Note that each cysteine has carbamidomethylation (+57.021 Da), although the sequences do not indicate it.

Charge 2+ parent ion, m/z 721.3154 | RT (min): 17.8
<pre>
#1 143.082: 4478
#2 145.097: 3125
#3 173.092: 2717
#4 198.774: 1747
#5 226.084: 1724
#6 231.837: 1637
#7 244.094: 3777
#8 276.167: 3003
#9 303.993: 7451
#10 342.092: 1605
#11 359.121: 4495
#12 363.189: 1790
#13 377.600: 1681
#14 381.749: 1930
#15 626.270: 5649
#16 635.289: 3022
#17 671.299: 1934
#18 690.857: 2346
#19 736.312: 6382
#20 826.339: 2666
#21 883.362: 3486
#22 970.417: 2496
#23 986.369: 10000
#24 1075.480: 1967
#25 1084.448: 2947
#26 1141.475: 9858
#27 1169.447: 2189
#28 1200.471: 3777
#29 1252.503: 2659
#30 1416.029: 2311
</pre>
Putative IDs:
1. TAQGGGSFSGQDSDK, probability 90%
Modifications: none
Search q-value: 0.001
From protein: Inositol 1,4,5-trisphosphate receptor (ITPR2, A0A3Q1N7P8)
Order taken from the database: T1-A2, S9-K15
Peak annotations:
736.312 y7
883.362 y8
970.417 y9
1084.448 y11
1141.475 y12
173.092 b2
1252.503 y13-NH3
626.270 y13-H2O++
145.097 a2

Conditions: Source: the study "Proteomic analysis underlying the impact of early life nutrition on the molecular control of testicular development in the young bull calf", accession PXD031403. Species: Bos taurus. Testis tissue homogenized, digested with PreOmics iST kit; label-free DDA on Q Exactive HF-X with M-Class UPLC, C18 column, 85 min gradient. Recorded for this sample: material: testes parenchyma. Protein digestion was performed with trypsin. How were the ions fragmented? By HCD.